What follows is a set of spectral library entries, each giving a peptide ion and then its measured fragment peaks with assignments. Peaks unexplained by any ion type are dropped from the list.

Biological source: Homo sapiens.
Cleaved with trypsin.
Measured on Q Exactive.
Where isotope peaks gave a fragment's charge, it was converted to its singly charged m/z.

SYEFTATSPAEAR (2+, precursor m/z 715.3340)
```text
    mz:223.109 int:100 a2
    mz:903.458 int:62 y9
    mz:731.375 int:61 y7
    mz:802.409 int:57 y8
    mz:251.104 int:49 b2
    mz:1050.530 int:38 y10
    mz:136.077 int:30 imm(Y)
    mz:630.326 int:28 y6
    mz:175.120 int:28 y1
    mz:543.293 int:26 y5
    mz:246.158 int:23 y2
    mz:120.082 int:20 imm(F)
    mz:380.149 int:18 b3
    mz:1179.568 int:16 y11
    mz:249.125 int:14 internal FT
    mz:158.094 int:14 y1-NH3
    mz:185.093 int:11 internal SP
    mz:169.099 int:11 internal PA
    mz:526.268 int:11 y5-NH3
    mz:155.083 int:9 internal TA-H2O
    mz:298.141 int:9 internal PAE
    mz:231.115 int:9 internal FT-H2O
    mz:1032.515 int:7 y10-H2O
    mz:293.115 int:7 internal YE
    mz:201.088 int:7 internal AE
    mz:173.093 int:6 internal TA
    mz:784.396 int:6 y8-H2O
```
Assignment confidence: confident, 99%